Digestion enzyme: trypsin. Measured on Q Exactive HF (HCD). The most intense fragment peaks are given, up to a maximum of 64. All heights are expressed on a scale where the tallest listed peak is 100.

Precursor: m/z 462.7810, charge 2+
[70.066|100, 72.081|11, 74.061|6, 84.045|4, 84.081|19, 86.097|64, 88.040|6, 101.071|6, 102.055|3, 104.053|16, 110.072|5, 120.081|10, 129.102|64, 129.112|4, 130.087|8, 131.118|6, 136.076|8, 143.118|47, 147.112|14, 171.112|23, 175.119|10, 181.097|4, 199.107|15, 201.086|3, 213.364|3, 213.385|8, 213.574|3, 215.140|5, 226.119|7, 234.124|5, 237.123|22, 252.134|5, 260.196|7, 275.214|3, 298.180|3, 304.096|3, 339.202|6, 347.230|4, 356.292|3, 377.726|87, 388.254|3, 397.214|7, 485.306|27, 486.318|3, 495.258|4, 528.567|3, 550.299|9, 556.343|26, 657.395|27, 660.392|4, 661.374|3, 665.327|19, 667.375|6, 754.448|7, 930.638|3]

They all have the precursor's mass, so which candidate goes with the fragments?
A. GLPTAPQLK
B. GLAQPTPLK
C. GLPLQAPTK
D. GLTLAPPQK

Answer: A
The counts of b and y ions that match are 9 for A, 5 for B, 5 for C and 4 for D.

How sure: near certain
Labelled peaks: immonium P at 70.066 | y7²⁺ at 377.726 | y1-H2O at 129.102 | immonium L/I at 86.097 | a2 at 143.118 | y6 at 657.395 | y4 at 485.306 | y5 at 556.343 | b2 at 171.112 | immonium K-NH3 at 84.081 | int PT at 199.107 | y1 at 147.112 | y1-NH3 at 130.087 | int PQ at 226.119 | y7 at 754.448 | y2 at 260.196 | immonium Q at 101.071 | int PQL at 339.202 | immonium T at 74.061 | int PTAPQ at 495.258 | immonium Q-NH3 at 84.045 | int PT-H2O at 181.097 | y3 at 388.254